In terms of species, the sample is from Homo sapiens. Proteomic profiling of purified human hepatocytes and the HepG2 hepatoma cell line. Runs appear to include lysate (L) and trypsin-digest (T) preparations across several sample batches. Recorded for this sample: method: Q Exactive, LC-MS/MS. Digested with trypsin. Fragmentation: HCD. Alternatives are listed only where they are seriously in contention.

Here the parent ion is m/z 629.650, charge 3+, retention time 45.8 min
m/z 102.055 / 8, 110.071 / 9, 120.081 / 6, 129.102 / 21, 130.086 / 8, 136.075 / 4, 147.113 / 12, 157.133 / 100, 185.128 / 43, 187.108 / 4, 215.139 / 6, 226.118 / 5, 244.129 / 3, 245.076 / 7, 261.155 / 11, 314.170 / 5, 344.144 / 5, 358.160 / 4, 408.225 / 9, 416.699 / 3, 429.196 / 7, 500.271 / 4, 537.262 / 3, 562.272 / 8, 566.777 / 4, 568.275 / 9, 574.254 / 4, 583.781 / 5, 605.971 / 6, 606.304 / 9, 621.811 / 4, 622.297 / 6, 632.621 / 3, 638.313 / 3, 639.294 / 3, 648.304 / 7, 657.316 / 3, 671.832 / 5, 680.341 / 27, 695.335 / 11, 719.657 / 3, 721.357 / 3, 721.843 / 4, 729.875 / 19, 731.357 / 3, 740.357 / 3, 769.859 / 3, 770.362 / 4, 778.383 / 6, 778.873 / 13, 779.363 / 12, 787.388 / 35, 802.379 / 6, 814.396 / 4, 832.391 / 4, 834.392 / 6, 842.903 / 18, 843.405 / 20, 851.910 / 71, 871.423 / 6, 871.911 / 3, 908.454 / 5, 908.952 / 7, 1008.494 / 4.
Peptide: ALEDVVQRSGHGTEFNK
Assignment confidence: 0.99
Molecular formula: C80H127N25O28 | Calculated mass: 1885.9282 Da | Matched intensity: 83% | Bonds covered: 13 of 16 | Protein: Zinc finger protein 638 (ZNF638, Q14966) | Position in protein: 577-593
Peak annotations:
102.055 → immonium E
110.071 → immonium H
120.081 → immonium F
129.102 → y1-H2O
130.086 → y1-NH3
147.113 → y1
157.133 → a2
185.128 → b2
244.129 → y2-NH3
245.076 → int ED
261.155 → y2
314.170 → b3
344.144 → int EDV
358.160 → int LED
408.225 → y3
416.699 → y7++
429.196 → b4
537.262 → y4
566.777 → y10++
568.275 → y15+++
605.971 → y16+++
606.304 → y16+++ M+1
622.297 → y11-NH3++
638.313 → y5
671.832 → y12-NH3++
680.341 → y12++
695.335 → y6
721.357 → y13-NH3++
729.875 → y13++
731.357 → b14-H2O++
740.357 → b14++
778.383 → y14-H2O++
778.873 → y14-NH3++
787.388 → y14++
832.391 → y7
842.903 → y15-H2O++
843.405 → y15-H2O++ M+1
851.910 → y15++
908.454 → y16++
908.952 → y16++ M+1